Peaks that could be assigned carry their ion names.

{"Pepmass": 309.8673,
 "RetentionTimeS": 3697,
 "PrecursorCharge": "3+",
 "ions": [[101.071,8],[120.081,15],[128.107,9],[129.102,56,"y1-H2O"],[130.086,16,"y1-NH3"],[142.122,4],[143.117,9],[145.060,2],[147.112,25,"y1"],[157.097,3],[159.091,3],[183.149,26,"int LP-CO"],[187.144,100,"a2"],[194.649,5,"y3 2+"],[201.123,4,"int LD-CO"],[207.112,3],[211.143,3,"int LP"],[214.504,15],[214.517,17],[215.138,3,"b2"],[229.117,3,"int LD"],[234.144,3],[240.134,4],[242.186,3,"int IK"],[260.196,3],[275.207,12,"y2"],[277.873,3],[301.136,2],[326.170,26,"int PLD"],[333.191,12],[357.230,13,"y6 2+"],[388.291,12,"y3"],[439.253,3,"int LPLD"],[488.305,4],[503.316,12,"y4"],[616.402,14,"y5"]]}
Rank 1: TLPLDIKK
Conf.: 0.99
Competing matches: -
Molecular formula: C43H78N10O12
Intensity explained: 74%
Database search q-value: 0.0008
Neutral mass: 926.580 Da

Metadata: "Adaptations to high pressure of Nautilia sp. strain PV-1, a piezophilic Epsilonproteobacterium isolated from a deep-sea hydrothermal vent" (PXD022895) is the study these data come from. Taxon: Nautilia sp. PV-1. Experimental condition: strain: PV-1; material: cells; genome: NZ_CP026530. For digestion, trypsin was used. Note that the instrument was Q Exactive HF.